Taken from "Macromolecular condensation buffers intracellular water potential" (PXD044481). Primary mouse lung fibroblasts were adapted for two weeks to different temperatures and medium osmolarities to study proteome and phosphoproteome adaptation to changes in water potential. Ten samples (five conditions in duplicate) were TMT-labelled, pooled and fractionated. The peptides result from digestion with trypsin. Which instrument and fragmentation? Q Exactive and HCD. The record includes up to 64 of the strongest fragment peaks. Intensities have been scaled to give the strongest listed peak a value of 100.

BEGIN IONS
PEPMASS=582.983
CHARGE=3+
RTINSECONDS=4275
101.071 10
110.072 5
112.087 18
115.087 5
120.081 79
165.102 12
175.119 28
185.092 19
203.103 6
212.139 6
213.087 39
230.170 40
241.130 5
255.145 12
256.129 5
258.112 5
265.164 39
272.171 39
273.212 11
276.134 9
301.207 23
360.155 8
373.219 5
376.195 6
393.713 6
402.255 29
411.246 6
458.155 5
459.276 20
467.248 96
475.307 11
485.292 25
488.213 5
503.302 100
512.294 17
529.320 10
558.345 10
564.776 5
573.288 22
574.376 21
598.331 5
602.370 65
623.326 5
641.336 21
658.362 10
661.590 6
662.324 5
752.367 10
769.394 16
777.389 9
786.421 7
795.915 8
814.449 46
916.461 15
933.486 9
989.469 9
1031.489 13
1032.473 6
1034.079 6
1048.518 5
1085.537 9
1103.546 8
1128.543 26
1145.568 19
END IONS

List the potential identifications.
(tmt)-ATTVPDFQETRPR (confidence 99%)

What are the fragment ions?
503.302: b3+ | 467.248: y7++ | 120.081: Imm-F | 602.370: b4+ | 814.449: b6+ | 230.170: cleaved tag | 213.087: internal PD | 265.164: y4++ | 272.171: y2+ | 402.255: b2+ | 175.119: y1+ | 1128.543: y9-NH3+ | 485.292: b3-H2O+ | 301.207: b1+ | 573.288: y9++ | 574.376: a4+ | 641.336: y5-NH3+ | 1145.568: y9+ | 185.092: internal PD-CO | 112.087: Imm-R-NH3 | 512.294: y4-NH3+ | 769.394: y6-NH3+ | 916.461: y7-NH3+ | 1031.489: y8-NH3+ | 255.145: y2-NH3+ | 475.307: a3+ | 273.212: a1+ | 529.320: y4+ | 658.362: y5+ | 101.071: Imm-Q | 933.486: y7+ | 276.134: internal FQ | 360.155: internal PDF | 786.421: y6+ | 393.713: y6++ | 411.246: y3-NH3+ | 203.103: internal TT | 1048.518: y8+ | 488.213: internal PDFQ | 564.776: y9-NH3++

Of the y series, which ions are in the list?
y1, y2, y4, y5, y6, y7, y8 and y9.

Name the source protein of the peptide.
Endophilin-B2 (Sh3glb2, Q8R3V5), residues 186 to 198.